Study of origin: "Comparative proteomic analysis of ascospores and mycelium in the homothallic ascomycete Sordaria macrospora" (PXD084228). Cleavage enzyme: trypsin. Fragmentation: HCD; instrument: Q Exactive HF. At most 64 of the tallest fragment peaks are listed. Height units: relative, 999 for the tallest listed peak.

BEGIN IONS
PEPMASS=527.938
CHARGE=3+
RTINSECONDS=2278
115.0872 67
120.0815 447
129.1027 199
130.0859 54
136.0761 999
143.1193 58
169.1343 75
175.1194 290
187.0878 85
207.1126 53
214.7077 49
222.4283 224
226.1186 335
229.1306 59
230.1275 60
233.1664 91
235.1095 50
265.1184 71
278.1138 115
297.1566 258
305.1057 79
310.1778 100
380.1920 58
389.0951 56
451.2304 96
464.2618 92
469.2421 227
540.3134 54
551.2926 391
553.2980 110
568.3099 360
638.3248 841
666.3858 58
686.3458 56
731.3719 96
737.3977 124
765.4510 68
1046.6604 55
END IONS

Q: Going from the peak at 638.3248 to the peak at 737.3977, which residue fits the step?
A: The difference is 99.0729, which corresponds to valine (V), residue mass 99.0684.

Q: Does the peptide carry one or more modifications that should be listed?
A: Negative.

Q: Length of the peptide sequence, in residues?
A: Its length is 15 residues.

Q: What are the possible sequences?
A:
1. PQATAVYNVSSFAAR (confidence 0.99)

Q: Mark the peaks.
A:
m/z 120.0815: imm(F)
m/z 136.0761: imm(Y)
m/z 175.1194: y1
m/z 207.1126: int. SF-CO
m/z 226.1186: b2
m/z 229.1306: y2-NH3
m/z 235.1095: int. SF
m/z 278.1138: int. YN
m/z 297.1566: b3
m/z 380.1920: b4-H2O
m/z 451.2304: b5-H2O
m/z 464.2618: y4
m/z 469.2421: b5
m/z 540.3134: a6
m/z 551.2926: y5
m/z 568.3099: b6
m/z 638.3248: y6
m/z 731.3719: b7
m/z 737.3977: y7

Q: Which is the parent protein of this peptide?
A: Inosine-5'-monophosphate dehydrogenase (SMACR_02848, A0A8S8ZTT4), residues 351 to 365.

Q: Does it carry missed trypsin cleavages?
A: There are none.

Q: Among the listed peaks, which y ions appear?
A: y1, y4, y5, y6 and y7.

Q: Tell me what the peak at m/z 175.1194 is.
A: Peak at m/z 175.1194, assigned y1: the last residue (R), charge 1+.